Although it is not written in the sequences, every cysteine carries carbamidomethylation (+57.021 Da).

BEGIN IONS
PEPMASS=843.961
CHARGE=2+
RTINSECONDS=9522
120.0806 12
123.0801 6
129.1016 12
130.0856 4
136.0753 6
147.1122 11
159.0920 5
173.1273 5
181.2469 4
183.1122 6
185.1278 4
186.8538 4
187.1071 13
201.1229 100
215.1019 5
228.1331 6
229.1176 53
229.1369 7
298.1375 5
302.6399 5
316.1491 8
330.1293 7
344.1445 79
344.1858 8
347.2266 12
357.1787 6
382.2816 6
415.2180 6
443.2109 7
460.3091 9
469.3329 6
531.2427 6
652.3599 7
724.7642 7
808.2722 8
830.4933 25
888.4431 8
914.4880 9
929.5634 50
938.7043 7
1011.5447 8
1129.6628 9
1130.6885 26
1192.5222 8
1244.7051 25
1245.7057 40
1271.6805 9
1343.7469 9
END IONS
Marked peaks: 147.11 = y1 +K; 347.23 = y3 +SI; 460.31 = y4 +L; 830.49 = y7 +EQL; 929.56 = y8 +V; 1244.71 = y11 +DSI; 229.12 = b2 +DL; 344.14 = b3 +D; 443.21 = b4 +V; 129.10 = y1-H2O; 130.09 = y1-NH3; 201.12 = a2; 316.15 = a3; 415.22 = a4; 187.11 = internal-DV-CO; 215.10 = internal-DV; 330.13 = internal-DVD
Best hit: DLDVDSIVEQLLSIK
Match confidence: confident, 99%
Modifications: none; Formula: C74H127N17O27; Calculated mass: 1685.9087 Da; Backbone bonds with an ion: 8 of 14; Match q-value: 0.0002; Order not shown by the fragments: D1-L2, D5-I7, E9-L11, S13-I14

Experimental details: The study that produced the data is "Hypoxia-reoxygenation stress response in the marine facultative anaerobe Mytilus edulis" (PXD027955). Origin (species): Mytilus edulis. Recorded for this sample: material: digestive gland mitochondria; extract: phosphoprotein enrichment; treatment: normoxic control. The protease used was trypsin. Acquisition was done on Q Exactive.